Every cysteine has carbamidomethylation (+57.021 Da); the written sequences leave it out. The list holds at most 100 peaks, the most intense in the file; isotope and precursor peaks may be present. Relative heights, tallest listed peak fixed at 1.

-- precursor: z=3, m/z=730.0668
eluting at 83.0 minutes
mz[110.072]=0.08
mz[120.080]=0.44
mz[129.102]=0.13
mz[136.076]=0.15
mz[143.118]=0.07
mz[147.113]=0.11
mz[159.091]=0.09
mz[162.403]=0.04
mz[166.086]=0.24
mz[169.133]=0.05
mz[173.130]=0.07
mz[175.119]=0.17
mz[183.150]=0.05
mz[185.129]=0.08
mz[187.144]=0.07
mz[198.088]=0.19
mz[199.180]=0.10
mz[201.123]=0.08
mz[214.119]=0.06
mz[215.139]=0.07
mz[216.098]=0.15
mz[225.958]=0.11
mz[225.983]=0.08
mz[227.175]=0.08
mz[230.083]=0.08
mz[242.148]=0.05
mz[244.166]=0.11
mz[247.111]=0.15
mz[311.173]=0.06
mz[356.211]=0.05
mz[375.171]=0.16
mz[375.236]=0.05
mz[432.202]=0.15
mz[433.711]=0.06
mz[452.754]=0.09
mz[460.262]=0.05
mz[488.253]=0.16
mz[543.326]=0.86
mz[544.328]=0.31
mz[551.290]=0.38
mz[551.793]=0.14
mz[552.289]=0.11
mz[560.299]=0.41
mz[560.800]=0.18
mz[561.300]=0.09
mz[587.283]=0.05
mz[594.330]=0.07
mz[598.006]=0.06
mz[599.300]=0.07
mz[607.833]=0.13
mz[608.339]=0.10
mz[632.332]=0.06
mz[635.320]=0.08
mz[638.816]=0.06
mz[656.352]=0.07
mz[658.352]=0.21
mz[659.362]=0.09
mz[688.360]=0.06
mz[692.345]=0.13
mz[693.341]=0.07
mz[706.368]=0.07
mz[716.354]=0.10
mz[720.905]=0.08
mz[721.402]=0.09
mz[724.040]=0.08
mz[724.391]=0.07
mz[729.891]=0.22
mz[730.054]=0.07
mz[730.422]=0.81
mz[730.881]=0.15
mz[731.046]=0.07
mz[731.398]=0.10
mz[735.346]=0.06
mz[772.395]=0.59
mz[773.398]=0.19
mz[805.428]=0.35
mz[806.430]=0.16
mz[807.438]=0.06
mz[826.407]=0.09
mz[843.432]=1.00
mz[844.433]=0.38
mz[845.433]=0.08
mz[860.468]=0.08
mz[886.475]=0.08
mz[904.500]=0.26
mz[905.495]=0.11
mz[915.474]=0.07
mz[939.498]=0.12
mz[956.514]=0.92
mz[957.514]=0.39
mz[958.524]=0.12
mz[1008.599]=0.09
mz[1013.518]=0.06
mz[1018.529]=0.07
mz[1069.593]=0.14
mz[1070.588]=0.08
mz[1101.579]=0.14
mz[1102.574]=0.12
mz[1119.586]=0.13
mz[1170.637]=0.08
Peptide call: VM(+15.99)QLFGLVNTLLANDPASLR, probability 99%
Mods: oxidation on M2 | Chemical formula: C97H162N26O29S | Theoretical neutral mass: 2187.1722 Da | Intensity explained: 60% | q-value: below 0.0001 | Neutral mass: 2187.179 Da | Order taken from the database: V1-M2, P16-A17, S18-L19
Peak labels:
120.080: Imm-F
173.130: internal SL-CO
175.119: y1
185.129: internal LA
187.144: internal TL-CO
198.088: internal NT-H2O
199.180: internal LL-CO
201.123: internal SL
214.119: internal VN
215.139: internal TL
216.098: internal NT
227.175: internal LL
242.148: internal QL
247.111: b2
311.173: b3-CH4SO
375.171: b3
375.236: y3
460.262: a4
488.253: b4
543.326: y5
544.328: y5 isotope
635.320: b5
658.352: y6
692.345: b6
724.391: parent-NH3^3
772.395: y7
773.398: y7 isotope
805.428: b7
806.430: b7 isotope
807.438: b7 2nd isotope
826.407: y8-NH3
843.432: y8
844.433: y8 isotope
845.433: y8 2nd isotope
904.500: b8
905.495: b8 isotope
939.498: y9-NH3
956.514: y9
957.514: y9 isotope
958.524: y9 2nd isotope
1018.529: b9
1069.593: y10
1070.588: y10 isotope
1101.579: b10-H2O
1102.574: b10-H2O isotope
1119.586: b10
1170.637: y11

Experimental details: Material from Scophthalmus maximus was analysed. Sample conditions: material: liver lipid droplets; time: 48 hours post-injection; treatment: PBS injection (control). The proteins underwent trypsin digestion. Instrument: Q Exactive HF; fragmentation: HCD.